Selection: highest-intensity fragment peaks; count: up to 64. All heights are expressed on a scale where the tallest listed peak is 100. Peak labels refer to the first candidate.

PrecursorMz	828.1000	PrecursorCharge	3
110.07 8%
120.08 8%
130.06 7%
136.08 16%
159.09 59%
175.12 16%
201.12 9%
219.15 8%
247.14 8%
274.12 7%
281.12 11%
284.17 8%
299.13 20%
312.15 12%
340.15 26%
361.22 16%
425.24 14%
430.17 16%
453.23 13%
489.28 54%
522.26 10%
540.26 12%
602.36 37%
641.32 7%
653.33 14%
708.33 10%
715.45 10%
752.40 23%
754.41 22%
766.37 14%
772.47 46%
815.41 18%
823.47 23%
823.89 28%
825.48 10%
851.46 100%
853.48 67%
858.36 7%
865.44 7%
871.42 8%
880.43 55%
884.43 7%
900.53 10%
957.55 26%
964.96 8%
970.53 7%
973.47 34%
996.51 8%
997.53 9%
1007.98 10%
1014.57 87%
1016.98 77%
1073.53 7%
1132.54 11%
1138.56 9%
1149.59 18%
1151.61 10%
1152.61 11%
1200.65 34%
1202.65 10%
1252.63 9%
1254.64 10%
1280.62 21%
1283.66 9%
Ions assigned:
y1 +R 175.12
y3 +SV 361.22
y5 +GA 489.28
y6 +L 602.36
y7 +L 715.45
y8 +G 772.47
y9 +Q 900.53
y10 +G 957.55
y11 +G 1014.57
y12 +W 1200.65
y16^2 815.41
b6 754.41
b7 +V 853.48
b10 +PSN 1151.61
b16^2 884.43
a7 825.48
int. PSN-H2O 281.12
int. PSN 299.13
int. EVVP 425.24
int. PSNM 430.17
W immonium 159.09
b10 M+1 1152.61
Peptide matches:
* [+42.0106]-VREVEVVPSNMWGGQGLLGASVR 0.99
Modifications: acetylation on the N-terminus; Elemental formula: C108H176N32O33S; Precursor mass error: -0.7 ppm; Matched intensity: 46%; Protein: Golgi reassembly-stacking protein 1 (GORASP1, Q9BQQ3); Residues: 79-101; Organism: Homo sapiens; Residues whose order the peaks leave open: V1-V6, P8-N10, G19-A20, S21-V22

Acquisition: Material from Homo sapiens was analysed. Proteins were proteolysed with trypsin. The fragmentation method was HCD.